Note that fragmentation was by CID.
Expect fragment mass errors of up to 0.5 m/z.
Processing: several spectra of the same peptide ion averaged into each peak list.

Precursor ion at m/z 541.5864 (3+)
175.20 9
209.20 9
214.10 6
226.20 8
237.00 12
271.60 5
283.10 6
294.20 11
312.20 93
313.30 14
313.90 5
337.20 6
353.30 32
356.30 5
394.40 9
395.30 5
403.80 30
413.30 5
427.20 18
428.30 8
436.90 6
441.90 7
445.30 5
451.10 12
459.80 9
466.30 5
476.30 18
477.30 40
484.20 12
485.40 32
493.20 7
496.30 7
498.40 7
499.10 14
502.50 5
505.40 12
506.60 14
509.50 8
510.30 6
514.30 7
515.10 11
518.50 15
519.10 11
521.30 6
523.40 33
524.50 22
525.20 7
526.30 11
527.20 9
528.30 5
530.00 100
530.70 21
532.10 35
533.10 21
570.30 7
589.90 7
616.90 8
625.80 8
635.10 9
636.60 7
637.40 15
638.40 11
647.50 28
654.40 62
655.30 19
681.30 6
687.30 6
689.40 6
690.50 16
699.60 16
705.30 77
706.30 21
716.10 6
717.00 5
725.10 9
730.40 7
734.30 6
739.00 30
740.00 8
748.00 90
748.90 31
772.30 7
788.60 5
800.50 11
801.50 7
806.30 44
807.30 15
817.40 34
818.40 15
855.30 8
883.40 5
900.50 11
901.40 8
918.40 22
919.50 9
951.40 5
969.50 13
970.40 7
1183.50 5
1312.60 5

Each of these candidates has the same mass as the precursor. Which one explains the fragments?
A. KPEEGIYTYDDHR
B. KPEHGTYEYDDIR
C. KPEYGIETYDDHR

Answer: A
b and y ion matches: 22 for A, 8 for B and 19 for C.

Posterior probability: 99%
What each peak is: 175.20 (y1), 209.20 (b2-NH3), 214.10 (y3++), 226.20 (b2), 294.20 (y2-H2O), 312.20 (y2), 337.20 (b3-H2O), 353.30 (y5++), 403.80 (y6++), 427.20 (y3), 459.80 (b8++), 466.30 (b4-H2O), 476.30 (y7-H2O++), 484.20 (b4), 485.40 (y7++), 499.10 (y12+++), 525.20 (y4-NH3), 570.30 (y9++), 625.80 (y10-H2O++), 635.10 (y10++), 647.50 (b11-H2O++), 654.40 (b6), 655.30 (b6 13C), 687.30 (y5-H2O), 699.60 (y11++), 705.30 (y5), 706.30 (y5 13C), 725.10 (b12++), 739.00 (y12-H2O++), 748.00 (y12++), 806.30 (y6), 807.30 (y6 13C), 817.40 (b7), 818.40 (b7 13C), 918.40 (b8), 919.50 (b8 13C), 951.40 (y7-H2O), 969.50 (y7), 970.40 (y7 13C)